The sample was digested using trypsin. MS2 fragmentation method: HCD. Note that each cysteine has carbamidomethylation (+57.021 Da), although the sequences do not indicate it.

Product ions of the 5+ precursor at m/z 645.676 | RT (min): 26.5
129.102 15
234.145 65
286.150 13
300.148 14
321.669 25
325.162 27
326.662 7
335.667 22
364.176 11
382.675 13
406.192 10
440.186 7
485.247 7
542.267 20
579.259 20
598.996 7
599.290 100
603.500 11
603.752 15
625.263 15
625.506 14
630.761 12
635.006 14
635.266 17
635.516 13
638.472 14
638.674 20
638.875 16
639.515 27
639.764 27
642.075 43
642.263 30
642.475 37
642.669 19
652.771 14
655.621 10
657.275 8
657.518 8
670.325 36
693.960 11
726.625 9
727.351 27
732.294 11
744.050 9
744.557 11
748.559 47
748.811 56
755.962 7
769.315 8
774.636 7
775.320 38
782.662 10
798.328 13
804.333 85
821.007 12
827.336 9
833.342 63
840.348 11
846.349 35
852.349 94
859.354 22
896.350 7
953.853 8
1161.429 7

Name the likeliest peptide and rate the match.
ERAAGGGAGSSEDDAQSRRDEQDDDDKGDSK (0.98)

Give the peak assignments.
y1-H2O 129.10; y2 234.15; b2 286.15; b7++ 300.15; y6++ 325.16; b8-H2O++ 326.66; b8++ 335.67; b9++ 364.18; y7++ 382.68; y4 406.19; y8++ 440.19; b5 485.25; b6 542.27; b7 599.29; b14++ 630.76; parent-H2O^5 642.08; y17+++ 655.62; b15-H2O++ 657.28; b8 670.33; y18+++ 693.96; b9 727.35; y20+++ 775.32; b23+++ 782.66; y21+++ 804.33; b24+++ 821.01; y22+++ 833.34; y23+++ 852.35; b25+++ 859.35